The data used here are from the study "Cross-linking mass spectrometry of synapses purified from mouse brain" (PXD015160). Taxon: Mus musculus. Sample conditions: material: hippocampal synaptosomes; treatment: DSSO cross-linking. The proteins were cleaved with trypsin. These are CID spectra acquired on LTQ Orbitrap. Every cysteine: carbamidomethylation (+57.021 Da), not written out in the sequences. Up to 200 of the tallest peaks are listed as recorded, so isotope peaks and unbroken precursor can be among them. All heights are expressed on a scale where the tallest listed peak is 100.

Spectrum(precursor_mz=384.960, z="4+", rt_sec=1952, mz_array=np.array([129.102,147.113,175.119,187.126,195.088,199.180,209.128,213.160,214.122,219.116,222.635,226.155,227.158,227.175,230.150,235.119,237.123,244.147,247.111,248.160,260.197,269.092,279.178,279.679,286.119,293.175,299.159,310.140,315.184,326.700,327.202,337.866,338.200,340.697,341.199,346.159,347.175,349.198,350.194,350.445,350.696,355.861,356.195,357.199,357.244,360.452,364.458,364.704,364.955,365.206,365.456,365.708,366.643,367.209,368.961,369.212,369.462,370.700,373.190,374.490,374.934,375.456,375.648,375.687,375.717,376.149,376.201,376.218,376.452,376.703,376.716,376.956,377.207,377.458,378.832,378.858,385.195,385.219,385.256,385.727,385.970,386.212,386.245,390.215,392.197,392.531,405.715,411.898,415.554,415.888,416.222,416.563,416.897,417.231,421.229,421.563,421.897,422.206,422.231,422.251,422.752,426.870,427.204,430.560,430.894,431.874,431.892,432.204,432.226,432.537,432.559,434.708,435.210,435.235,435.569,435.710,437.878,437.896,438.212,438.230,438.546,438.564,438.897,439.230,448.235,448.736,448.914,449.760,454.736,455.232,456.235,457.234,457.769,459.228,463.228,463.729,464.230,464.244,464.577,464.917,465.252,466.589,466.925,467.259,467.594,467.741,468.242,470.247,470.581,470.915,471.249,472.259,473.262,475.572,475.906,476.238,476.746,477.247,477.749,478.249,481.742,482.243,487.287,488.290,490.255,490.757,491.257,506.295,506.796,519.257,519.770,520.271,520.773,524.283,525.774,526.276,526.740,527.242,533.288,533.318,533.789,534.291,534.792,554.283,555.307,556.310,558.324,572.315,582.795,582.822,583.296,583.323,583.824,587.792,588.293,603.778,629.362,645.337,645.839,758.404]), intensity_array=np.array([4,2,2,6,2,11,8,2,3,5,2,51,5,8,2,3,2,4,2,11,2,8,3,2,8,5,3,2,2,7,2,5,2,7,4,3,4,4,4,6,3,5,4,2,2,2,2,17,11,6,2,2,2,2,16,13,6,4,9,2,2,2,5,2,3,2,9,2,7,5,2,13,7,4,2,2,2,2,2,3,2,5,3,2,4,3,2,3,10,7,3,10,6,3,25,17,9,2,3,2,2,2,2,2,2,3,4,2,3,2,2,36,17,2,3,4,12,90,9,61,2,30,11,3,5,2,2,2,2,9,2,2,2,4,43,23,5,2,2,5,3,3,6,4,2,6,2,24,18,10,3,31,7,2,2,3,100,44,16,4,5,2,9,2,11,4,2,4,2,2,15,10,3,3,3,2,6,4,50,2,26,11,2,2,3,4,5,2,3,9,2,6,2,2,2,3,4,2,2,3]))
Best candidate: KPM[+15.9949]VLGHEAAGT[-18.0106]VTK (85%) or none of these (15%)
Formula: C67H113N19O20S; Explained intensity: 56%; From protein: Sorbitol dehydrogenase (Sord, Q64442); Species: Mus musculus; Precursor neutral mass: 1535.811 Da; Stretches of unproven order: T12-V13
Fragment assignments: 147.113 y1; 248.160 y2; 487.287 y5; 244.147 y5^2; 558.324 y6; 629.362 y7; 315.184 y7^2; 758.404 y8; 448.235 y9^2; 299.159 y9^3; 476.746 y10^2; 533.288 y11^2; 355.861 y11^3; 582.822 y12^2; 437.896 y13^3; 470.247 y14^3; 226.155 b2; 373.190 b3; 472.259 b4; 293.175 b5^2; 390.215 b7^2; 454.736 b8^2; 490.255 b9^2; 525.774 b10^2; 554.283 b11^2; 645.337 b13^2; 430.560 b13^3; 464.244 b14^3; 129.102 y1-18; 230.150 y2-18; 370.700 y8-18^2; 467.741 y10-18^2; 524.283 y11-18^2; 209.128 b2-17; 455.232 b4-17; 481.742 b9-17^2; 368.961 parent-64^4; 195.088 int GH; 213.160 int VL; 219.116 int M[+15.9949]V-28; 247.111 int M[+15.9949]V; 227.158 b2 isotope; 356.195 y11^3 isotope; 369.212 parent-64^4 isotope; 369.462 parent-64^4 2nd isotope; 430.894 b13^3 isotope; 438.230 y13^3 isotope; 438.564 y13^3 2nd isotope; 438.897 y13^3 3rd isotope; 448.736 y9^2 isotope; 456.235 b4-17 isotope; 464.577 b14^3 isotope; 468.242 y10-18^2 isotope; 470.581 y14^3 isotope; 470.915 y14^3 2nd isotope; 471.249 y14^3 3rd isotope; 473.262 b4 isotope; 477.247 y10^2 isotope; 477.749 y10^2 2nd isotope; 478.249 y10^2 3rd isotope; 482.243 b9-17^2 isotope; 488.290 y5 isotope; 490.757 b9^2 isotope; 491.257 b9^2 2nd isotope; 526.276 b10^2 isotope; 533.789 y11^2 isotope; 534.291 y11^2 2nd isotope; 534.792 y11^2 3rd isotope; 583.323 y12^2 isotope; 583.824 y12^2 2nd isotope; 645.839 b13^2 isotope